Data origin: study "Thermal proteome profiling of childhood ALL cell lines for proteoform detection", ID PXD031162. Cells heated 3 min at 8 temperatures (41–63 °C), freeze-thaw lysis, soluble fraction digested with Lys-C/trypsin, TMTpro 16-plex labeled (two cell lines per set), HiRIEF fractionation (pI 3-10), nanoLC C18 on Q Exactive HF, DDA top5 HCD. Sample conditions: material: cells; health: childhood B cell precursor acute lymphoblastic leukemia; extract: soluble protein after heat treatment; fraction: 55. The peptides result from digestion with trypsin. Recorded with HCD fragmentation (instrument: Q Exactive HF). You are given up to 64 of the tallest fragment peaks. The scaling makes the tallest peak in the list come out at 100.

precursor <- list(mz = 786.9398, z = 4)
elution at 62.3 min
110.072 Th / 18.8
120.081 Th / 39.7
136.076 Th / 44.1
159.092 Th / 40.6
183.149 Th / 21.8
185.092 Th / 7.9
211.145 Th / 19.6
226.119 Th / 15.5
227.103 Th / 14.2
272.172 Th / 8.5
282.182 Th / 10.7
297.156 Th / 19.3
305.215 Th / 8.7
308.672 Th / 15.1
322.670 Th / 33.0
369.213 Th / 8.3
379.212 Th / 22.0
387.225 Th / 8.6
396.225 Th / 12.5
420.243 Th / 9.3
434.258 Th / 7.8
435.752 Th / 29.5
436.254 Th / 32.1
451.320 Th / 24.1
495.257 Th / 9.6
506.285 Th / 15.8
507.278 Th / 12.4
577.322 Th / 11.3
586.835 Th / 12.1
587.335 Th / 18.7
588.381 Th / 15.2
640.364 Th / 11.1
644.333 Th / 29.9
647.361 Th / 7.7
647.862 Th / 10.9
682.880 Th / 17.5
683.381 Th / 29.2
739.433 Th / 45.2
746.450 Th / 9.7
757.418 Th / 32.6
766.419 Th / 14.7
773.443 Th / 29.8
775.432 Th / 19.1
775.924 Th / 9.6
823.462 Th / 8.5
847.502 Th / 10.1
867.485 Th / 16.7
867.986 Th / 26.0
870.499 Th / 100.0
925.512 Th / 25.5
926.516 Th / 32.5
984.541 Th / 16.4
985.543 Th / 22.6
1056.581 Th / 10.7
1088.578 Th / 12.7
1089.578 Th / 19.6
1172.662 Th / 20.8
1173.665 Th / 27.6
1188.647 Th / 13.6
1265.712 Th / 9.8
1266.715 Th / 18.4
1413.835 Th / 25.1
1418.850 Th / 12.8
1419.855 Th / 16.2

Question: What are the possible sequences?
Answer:
* (+304.21)-DSHLIPTPQAPSIAFPLANPPVAPHPR	99%

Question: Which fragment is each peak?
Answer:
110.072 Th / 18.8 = H immonium
120.081 Th / 39.7 = F immonium
136.076 Th / 44.1 = unassigned
159.092 Th / 40.6 = unassigned
183.149 Th / 21.8 = internal IP-CO
185.092 Th / 7.9 = internal PS
211.145 Th / 19.6 = internal IP
226.119 Th / 15.5 = internal PQ
227.103 Th / 14.2 = unassigned
272.172 Th / 8.5 = y2
282.182 Th / 10.7 = internal PLA
297.156 Th / 19.3 = internal PQA
305.215 Th / 8.7 = intact tag
308.672 Th / 15.1 = unassigned
322.670 Th / 33.0 = b3++
369.213 Th / 8.3 = internal APSI
379.212 Th / 22.0 = b4++
387.225 Th / 8.6 = y7++
396.225 Th / 12.5 = internal PLAN
420.243 Th / 9.3 = b1
434.258 Th / 7.8 = unassigned
435.752 Th / 29.5 = b5++
436.254 Th / 32.1 = b5++ isotope
451.320 Th / 24.1 = unassigned
495.257 Th / 9.6 = internal PTPQA
506.285 Th / 15.8 = y4
507.278 Th / 12.4 = b2
577.322 Th / 11.3 = y5
586.835 Th / 12.1 = unassigned
587.335 Th / 18.7 = unassigned
588.381 Th / 15.2 = unassigned
640.364 Th / 11.1 = unassigned
644.333 Th / 29.9 = b3
647.361 Th / 7.7 = b9++
647.862 Th / 10.9 = b9++ isotope
682.880 Th / 17.5 = b10++
683.381 Th / 29.2 = b10++ isotope
739.433 Th / 45.2 = unassigned
746.450 Th / 9.7 = unassigned
757.418 Th / 32.6 = b4
766.419 Th / 14.7 = unassigned
773.443 Th / 29.8 = y7
775.432 Th / 19.1 = unassigned
775.924 Th / 9.6 = unassigned
823.462 Th / 8.5 = unassigned
847.502 Th / 10.1 = unassigned
867.485 Th / 16.7 = unassigned
867.986 Th / 26.0 = unassigned
870.499 Th / 100.0 = b5
925.512 Th / 25.5 = unassigned
926.516 Th / 32.5 = y18++
984.541 Th / 16.4 = y9
985.543 Th / 22.6 = unassigned
1056.581 Th / 10.7 = unassigned
1088.578 Th / 12.7 = unassigned
1089.578 Th / 19.6 = unassigned
1172.662 Th / 20.8 = unassigned
1173.665 Th / 27.6 = unassigned
1188.647 Th / 13.6 = unassigned
1265.712 Th / 9.8 = y12
1266.715 Th / 18.4 = unassigned
1413.835 Th / 25.1 = unassigned
1418.850 Th / 12.8 = unassigned
1419.855 Th / 16.2 = unassigned

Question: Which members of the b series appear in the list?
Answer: b1, b2, b3, b4, b5, b9 and b10.

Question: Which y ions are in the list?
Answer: y2, y4, y5, y7, y9, y12 and y18.